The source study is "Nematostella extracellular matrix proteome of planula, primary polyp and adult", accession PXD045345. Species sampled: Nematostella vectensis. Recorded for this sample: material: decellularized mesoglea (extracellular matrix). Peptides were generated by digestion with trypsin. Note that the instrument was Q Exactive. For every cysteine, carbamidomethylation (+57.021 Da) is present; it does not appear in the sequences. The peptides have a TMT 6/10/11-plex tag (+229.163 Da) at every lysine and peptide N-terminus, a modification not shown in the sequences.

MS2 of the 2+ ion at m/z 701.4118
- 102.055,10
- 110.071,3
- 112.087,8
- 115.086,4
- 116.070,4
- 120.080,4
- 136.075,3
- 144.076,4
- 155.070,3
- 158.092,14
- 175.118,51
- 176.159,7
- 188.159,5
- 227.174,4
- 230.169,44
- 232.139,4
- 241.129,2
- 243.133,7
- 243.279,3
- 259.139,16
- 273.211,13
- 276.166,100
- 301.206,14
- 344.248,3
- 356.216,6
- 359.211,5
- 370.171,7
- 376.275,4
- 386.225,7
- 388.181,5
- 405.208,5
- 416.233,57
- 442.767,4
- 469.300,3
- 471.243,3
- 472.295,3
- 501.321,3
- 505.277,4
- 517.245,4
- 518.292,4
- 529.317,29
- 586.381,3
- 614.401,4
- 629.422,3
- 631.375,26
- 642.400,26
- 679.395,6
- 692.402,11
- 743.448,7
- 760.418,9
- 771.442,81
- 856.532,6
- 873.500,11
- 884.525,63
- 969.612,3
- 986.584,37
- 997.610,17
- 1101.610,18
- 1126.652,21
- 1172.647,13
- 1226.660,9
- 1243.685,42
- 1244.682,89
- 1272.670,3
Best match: ADLLELIETR (prob. 99%)
Mods: only the fixed ones | Formula: C59[13C]4H109N14[15N]O20 | Error: +0.9 ppm | Bond coverage: 9 of 9 | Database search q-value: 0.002 | Source protein: Spectrin beta chain (NEMVEDRAFT_v1g165235, A7S1C0) | Location: 1768-1777 | Observed mass: 1400.809 Da | Residues the ladder does not order: none
Assignments:
102.055 → imm. E
112.087 → imm. R-17
158.092 → y1-17
175.118 → y1
227.174 → int(LL)
230.169 → tag ion
243.133 → int(LE)
259.139 → y2-17
273.211 → a1
276.166 → y2
301.206 → b1
356.216 → int(LLE)
388.181 → y3-17
405.208 → y3
416.233 → b2
469.300 → int(LLEL)
471.243 → int(DLLE)
501.321 → a3
518.292 → y4
529.317 → b3
614.401 → a4
631.375 → y5
642.400 → b4
692.402 → prec-18^2+
743.448 → a5
760.418 → y6
771.442 → b5
856.532 → a6
873.500 → y7
884.525 → b6
969.612 → a7
986.584 → y8
997.610 → b7
1101.610 → y9
1126.652 → b8